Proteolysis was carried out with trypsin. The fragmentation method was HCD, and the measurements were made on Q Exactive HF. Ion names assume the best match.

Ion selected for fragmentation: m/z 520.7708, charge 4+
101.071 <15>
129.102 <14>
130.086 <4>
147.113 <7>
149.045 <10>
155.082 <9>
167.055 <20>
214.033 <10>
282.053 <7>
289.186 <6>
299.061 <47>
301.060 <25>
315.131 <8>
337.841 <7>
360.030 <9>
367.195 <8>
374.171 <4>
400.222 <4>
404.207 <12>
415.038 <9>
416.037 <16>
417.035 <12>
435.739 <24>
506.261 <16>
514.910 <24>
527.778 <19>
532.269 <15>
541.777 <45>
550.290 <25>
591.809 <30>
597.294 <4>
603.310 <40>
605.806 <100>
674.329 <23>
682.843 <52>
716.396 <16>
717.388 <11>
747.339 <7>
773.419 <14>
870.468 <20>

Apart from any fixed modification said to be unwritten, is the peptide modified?
No modification to report.

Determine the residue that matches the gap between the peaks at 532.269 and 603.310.
The spacing comes out at 71.041. That corresponds to alanine (A), residue mass 71.037.

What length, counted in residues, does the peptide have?
20 residues in total.

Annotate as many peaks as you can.
147.113 -> y1 | 289.186 -> y3 | 532.269 -> y5 | 603.310 -> y6 | 716.396 -> y7 | 773.419 -> y8 | 870.468 -> y9 | 435.739 -> y9²⁺ | 550.290 -> y16³⁺ | 506.261 -> b9²⁺ | 337.841 -> b9³⁺ | 541.777 -> b10²⁺ | 605.806 -> b11²⁺ | 404.207 -> b11³⁺ | 682.843 -> b13²⁺ | 129.102 -> y1-H2O | 130.086 -> y1-NH3 | 400.222 -> y4-NH3 | 597.294 -> b11-NH3²⁺ | 674.329 -> b13-NH3²⁺ | 155.082 -> internal PG | 315.131 -> internal ADQ | 101.071 -> immonium Q

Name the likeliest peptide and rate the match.
TRSSRHTQGAQPGLADQAAK
P(correct): 99%

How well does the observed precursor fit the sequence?
A theoretical m/z of 520.7715 puts the error at -1.4 ppm.